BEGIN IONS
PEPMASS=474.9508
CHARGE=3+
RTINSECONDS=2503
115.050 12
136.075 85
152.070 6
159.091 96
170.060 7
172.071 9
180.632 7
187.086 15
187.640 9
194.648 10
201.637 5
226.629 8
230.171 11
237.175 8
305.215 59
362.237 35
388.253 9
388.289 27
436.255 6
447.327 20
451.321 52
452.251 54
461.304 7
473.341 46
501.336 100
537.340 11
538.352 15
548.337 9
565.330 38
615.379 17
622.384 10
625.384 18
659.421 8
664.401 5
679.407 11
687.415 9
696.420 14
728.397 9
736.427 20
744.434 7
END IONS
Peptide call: [TMTpro]-PVWGGGNK[TMTpro] [0.99]
Formula: C53[13C]14H105N13[15N]4O16 | Calculated mass: 1421.8276 Da | Precursor mass error: +2.1 ppm | Intensity explained: 50% | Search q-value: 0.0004 | Protein match: Cysteine and glycine-rich protein 2 (CSRP2, Q16527) | Position in protein: 2-9 | Observed mass: 1421.831 Da | Order taken from the database: P1-V2, G6-N7
Fragment assignments: y1 = 451.32, y3 = 622.38, y4 = 679.41, y5 = 736.43, b2 = 501.34, b3 = 687.42, b4 = 744.43, y2-NH3 = 548.34, a2 = 473.34, a3 = 659.42, internal GG = 115.05, internal GN = 172.07, Imm-W = 159.09, intact tag = 305.22

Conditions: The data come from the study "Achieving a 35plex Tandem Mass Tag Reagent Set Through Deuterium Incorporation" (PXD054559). Derived from Homo sapiens. Conditions of this sample: material: cells. Proteins were subjected to digestion with trypsin. MS2 fragmentation method: HCD.